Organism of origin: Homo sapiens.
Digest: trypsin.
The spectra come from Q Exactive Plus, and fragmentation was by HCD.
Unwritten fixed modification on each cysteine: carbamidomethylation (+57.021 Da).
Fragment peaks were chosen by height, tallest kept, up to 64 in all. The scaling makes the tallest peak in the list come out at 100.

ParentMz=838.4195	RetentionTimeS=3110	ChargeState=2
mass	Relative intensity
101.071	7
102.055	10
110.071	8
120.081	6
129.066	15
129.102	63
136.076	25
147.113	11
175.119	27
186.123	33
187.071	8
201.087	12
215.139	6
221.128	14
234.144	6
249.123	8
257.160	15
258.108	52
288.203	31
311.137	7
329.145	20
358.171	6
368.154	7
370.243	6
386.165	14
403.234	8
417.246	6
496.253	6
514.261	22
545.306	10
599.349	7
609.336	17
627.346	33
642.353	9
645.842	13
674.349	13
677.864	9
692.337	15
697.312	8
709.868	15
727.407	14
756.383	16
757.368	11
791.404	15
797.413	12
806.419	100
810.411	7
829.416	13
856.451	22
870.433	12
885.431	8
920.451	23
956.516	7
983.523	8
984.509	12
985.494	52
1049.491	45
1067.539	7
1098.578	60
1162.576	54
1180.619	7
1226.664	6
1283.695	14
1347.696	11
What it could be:
1. AGEAGKLEEVM[Oxidation]QELR, confident, 99%
Chemical formula: C69H118N20O26S
Intensity explained: 78%
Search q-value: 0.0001
From protein: Coronin-1B (CORO1B, Q9BR76)
Protein positions: 447-461
Species: Homo sapiens
Precursor neutral mass: 1674.824 Da
Order not shown by the fragments: A1-G2
Peaks accounted for: {"101.071": "a2", "102.055": "imm. E", "129.066": "b2", "175.119": "y1", "186.123": "internal GK", "187.071": "internal GE", "201.087": "internal EA", "257.160": "internal AGK", "258.108": "b3", "288.203": "y2", "311.137": "b4-H2O", "329.145": "b4", "358.171": "a5", "368.154": "b5-H2O", "370.243": "internal AGKL", "386.165": "b5", "417.246": "y3", "496.253": "b6-H2O", "514.261": "b6", "545.306": "y4", "599.349": "a7", "609.336": "b7-H2O", "627.346": "b7", "642.353": "y11-CH4SO²⁺", "645.842": "y10²⁺", "674.349": "y11²⁺", "692.337": "y5", "709.868": "y12²⁺", "727.407": "y6-CH4SO", "756.383": "b8", "791.404": "y6", "806.419": "precursor-CH4SO²⁺", "829.416": "precursor-H2O²⁺", "856.451": "y7-CH4SO", "885.431": "b9", "920.451": "y7", "985.494": "y8-CH4SO", "1049.491": "y8", "1067.539": "b11-CH4SO", "1098.578": "y9-CH4SO", "1162.576": "y9", "1226.664": "y10-CH4SO", "1283.695": "y11-CH4SO", "1347.696": "y11"}